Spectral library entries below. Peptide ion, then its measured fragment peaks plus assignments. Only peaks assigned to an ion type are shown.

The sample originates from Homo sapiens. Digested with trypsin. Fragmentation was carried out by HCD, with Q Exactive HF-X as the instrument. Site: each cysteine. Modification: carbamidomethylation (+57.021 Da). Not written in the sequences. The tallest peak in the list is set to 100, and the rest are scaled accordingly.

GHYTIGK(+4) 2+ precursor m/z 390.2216
208.160 100 y2
215.140 3 int(TI)
237.125 8 int(YT-CO)
247.109 9 int(YT-H2O)
265.119 19 int(YT)
273.137 3 int(HY-CO)
301.131 8 int(HY)
321.245 41 y3
340.141 11 b3-H2O
358.151 39 b3
361.711 31 y6++
422.293 25 y4
435.227 8 int(YTIG)
441.189 27 b4-H2O
459.199 34 b4
544.291 4 a5
554.274 11 b5-H2O
567.346 9 y5-H2O
572.286 7 b5
585.356 71 y5
611.291 5 b6-H2O
629.305 6 b6
Match confidence: 0.99

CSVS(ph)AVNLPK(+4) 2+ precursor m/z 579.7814
220.075 43 a2
230.060 22 b2-H2O
230.180 16 y2-H2O
248.071 36 b2
248.191 100 y2
329.128 20 b3-H2O
361.276 11 y3
475.318 17 y4
574.386 15 y5
586.271 16 b6-H3PO4
645.426 9 y6
700.306 9 b7-H3PO4
714.448 43 y7-H3PO4
812.421 10 y7
900.549 27 y9-H3PO4
Match confidence: 0.99

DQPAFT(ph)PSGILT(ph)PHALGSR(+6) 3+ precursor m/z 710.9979
226.082 15 b2-H2O
227.067 26 b2-NH3
235.118 8 int(PH)
242.114 6 int(PSG)
244.093 69 b2
316.166 19 int(PAF)
323.692 13 y6++
325.192 18 y3
341.145 9 b3
355.199 11 int(PSGI)
372.217 56 y7++
412.183 8 b4
413.735 21 y8-H3PO4++
468.285 8 int(PSGIL)
470.279 13 y9-H3PO4++
497.181 13 int(PAFT(ph))
509.314 35 y5
555.332 13 y11-H3PO4++
598.850 12 y12-H3PO4++
604.323 6 y11++
629.967 38 y17+++
646.372 11 y6
647.374 89 y13-H3PO4++
696.364 48 y13++
737.876 21 y14-H3PO4++
743.427 100 y7
811.415 22 y15-H3PO4++
826.466 35 y8-H3PO4
895.462 23 y17-H3PO4++
939.555 27 y9-H3PO4
1037.527 15 y9
1109.656 8 y11-H3PO4
1293.743 24 y13-H3PO4
1391.716 11 y13
Match confidence: 0.99

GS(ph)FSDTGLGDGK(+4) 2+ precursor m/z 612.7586
208.160 40 y2
274.119 40 b3-H3PO4
323.186 10 y3
361.150 13 b4-H3PO4
362.199 2 y4-H2O
380.208 35 y4
476.180 11 b5-H3PO4
493.295 11 y5
550.314 40 y6
563.769 28 prec-H3PO4++
577.230 5 b6-H3PO4
633.349 5 y7-H2O
634.252 4 b7-H3PO4
651.362 47 y7
747.339 6 b8-H3PO4
748.371 7 y8-H2O
766.390 42 y8
835.412 14 y9-H2O
853.422 100 y9
919.379 2 b10-H3PO4
1000.486 3 y10
Match confidence: 0.99